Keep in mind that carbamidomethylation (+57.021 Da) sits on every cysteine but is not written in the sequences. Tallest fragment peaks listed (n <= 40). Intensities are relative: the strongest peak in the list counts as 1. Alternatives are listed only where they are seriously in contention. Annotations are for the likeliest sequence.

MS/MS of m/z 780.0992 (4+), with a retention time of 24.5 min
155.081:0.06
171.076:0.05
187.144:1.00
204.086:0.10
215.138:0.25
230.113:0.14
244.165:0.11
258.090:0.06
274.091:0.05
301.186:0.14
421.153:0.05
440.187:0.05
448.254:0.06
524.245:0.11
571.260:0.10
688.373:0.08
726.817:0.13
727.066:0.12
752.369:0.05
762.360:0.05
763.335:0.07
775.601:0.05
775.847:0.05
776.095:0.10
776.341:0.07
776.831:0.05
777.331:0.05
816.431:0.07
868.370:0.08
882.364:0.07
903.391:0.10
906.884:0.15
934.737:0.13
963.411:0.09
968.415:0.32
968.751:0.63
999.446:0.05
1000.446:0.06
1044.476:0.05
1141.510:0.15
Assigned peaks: {"244.165": "y2 +PK", "301.186": "y3 +G", "448.254": "y4 +F", "1141.510": "y10", "571.260": "y10(2+)", "776.831": "y13(2+) +CNH", "906.884": "y15(2+) +PY", "999.446": "y17(2+) +GK", "934.737": "y25(3+)", "968.415": "y26(3+) +T", "215.138": "b2 +TL", "187.144": "a2", "775.601": "p-H2O(4+)", "775.847": "p-NH3(4+)", "155.081": "int(GP)", "258.090": "int(PC)", "421.153": "int(PYC)", "776.095": "p-NH3(4+) 13C", "776.341": "p-NH3(4+) 13C2", "777.331": "y13(2+) 13C", "968.751": "y26(3+) 13C"}
Possible sequences:
- TLTSGGHAEHEGKPYCNHPCYAAMFGPK, very likely, 90%
Chemical formula: C135H197N39O41S3; Precursor mass error: -0.5 ppm; Explained intensity: 70%; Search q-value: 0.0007; Observed mass: 3116.368 Da; Residues whose order the peaks leave open: T1-L2, S4-E11, G12-K13, P14-Y15, C16-H18, P19-M24, P27-K28

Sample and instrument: Cleaved with trypsin. The method of fragmentation was HCD.